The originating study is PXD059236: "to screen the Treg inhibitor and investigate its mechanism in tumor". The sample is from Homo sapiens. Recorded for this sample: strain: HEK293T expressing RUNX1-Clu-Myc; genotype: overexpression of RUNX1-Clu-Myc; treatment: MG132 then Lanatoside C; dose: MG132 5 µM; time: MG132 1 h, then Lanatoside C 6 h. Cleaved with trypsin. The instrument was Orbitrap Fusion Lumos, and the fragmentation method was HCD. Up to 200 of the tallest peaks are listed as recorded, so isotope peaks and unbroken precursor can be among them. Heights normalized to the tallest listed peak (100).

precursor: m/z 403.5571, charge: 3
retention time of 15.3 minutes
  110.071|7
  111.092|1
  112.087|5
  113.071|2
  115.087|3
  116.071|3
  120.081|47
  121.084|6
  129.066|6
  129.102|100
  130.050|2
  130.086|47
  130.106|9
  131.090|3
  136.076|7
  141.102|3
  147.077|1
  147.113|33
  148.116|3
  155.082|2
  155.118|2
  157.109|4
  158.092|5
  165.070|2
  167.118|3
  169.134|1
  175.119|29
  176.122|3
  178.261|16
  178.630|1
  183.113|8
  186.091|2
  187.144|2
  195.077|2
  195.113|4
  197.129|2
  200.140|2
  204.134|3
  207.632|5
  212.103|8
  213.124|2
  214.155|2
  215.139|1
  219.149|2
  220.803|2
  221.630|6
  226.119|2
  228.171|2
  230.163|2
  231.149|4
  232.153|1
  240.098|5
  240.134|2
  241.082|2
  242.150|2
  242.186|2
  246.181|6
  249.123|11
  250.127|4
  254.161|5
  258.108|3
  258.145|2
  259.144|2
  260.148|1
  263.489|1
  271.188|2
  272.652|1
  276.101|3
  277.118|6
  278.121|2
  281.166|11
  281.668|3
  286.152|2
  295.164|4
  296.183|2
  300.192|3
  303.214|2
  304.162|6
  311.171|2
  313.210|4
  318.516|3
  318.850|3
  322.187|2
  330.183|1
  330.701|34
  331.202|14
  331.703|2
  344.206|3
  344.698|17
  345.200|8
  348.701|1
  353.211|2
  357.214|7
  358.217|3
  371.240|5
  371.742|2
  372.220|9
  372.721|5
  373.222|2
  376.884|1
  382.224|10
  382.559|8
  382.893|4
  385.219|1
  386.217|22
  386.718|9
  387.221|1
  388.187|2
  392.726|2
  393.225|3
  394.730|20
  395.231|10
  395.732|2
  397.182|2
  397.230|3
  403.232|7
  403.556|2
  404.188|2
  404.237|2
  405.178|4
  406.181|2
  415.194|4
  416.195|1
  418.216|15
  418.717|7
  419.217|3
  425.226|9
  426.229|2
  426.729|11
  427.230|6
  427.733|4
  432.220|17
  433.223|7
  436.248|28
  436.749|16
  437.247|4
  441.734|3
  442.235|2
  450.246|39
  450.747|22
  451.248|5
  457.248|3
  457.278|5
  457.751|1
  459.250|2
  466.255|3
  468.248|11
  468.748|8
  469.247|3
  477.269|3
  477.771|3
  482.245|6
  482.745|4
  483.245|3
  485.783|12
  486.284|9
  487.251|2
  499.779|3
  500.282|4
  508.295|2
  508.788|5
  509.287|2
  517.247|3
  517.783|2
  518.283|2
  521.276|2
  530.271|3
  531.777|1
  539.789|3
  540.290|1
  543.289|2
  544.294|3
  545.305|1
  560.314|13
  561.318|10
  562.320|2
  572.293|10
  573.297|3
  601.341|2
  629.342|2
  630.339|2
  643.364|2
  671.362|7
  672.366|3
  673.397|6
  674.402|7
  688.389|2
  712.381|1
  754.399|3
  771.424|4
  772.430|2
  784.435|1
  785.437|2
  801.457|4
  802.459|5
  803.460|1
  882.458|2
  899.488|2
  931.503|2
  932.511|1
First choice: RREFVM[+15.9949]QVK
Match probability: 99%
Lower-ranked matches: n/a
Modifications: oxidation on M6 | Chemical formula: C52H89N17O14S | Calculated mass: 1207.6496 Da | Backbone bonds with an ion: 7 of 8 | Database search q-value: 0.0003 | Measured neutral mass: 1207.649 Da | Stretches of unproven order: none
Identified fragments:
112.087: immonium R-NH3
120.081: immonium F
121.084: immonium F+i
129.102: y1-H2O
130.086: y1-NH3
130.106: y1-H2O+i
131.090: y1-NH3+i
147.113: y1
148.116: y1+i
157.109: b2(2+)
221.630: b3(2+)
228.171: y2-H2O
246.181: y2
295.164: b4(2+)
296.183: b2-NH3
313.210: b2
344.698: b5(2+)
345.200: b5(2+)+i
357.214: y3-NH3
358.217: y3-NH3+i
382.224: precursor-CH4SO(3+)
382.559: precursor-CH4SO(3+)+i
382.893: precursor-CH4SO(3+)+2i
403.556: precursor(3+)
418.216: b6(2+)
418.717: b6(2+)+i
419.217: b6(2+)+2i
425.226: b3-NH3
426.229: b3-NH3+i
433.223: internal REF
457.278: y4-CH4SO
482.245: b7(2+)
482.745: b7(2+)+i
483.245: b7(2+)+2i
521.276: y4
531.777: b8(2+)
572.293: b4-NH3
573.297: b4-NH3+i
671.362: b5-NH3
672.366: b5-NH3+i
688.389: b5
771.424: b6-CH4SO
772.430: b6-CH4SO+i
899.488: b7-CH4SO
Probably co-isolated: KFEQLKQER, 3+, precursor 402.56. Ions: y1 175.119, y2 304.162, y3 432.220, y4 560.314, y5 673.397, y6 801.457